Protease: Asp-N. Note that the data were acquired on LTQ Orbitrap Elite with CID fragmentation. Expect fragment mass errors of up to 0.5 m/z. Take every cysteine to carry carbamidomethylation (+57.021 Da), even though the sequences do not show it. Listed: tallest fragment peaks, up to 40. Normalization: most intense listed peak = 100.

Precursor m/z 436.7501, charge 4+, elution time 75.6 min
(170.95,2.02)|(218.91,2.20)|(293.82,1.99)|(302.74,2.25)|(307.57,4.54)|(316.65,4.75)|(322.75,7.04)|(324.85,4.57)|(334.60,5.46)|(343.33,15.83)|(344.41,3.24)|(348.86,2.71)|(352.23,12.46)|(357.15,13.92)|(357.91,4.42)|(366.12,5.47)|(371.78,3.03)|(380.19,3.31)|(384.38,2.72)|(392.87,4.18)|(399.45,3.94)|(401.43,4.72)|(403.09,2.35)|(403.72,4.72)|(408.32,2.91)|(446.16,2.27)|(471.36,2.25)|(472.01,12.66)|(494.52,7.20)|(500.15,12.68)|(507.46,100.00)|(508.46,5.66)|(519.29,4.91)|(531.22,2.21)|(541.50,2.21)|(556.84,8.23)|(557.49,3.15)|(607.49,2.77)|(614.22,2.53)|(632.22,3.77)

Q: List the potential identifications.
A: DMRQTVAVGVIKAVEK, very high

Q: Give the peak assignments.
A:
357.15 y3-H2O or b6-H2O^2
403.09 b3
446.16 y4
472.01 y9^2
500.15 y14^3
507.46 y10^2
531.22 b4
556.84 y11^2
607.49 y12^2
632.22 b5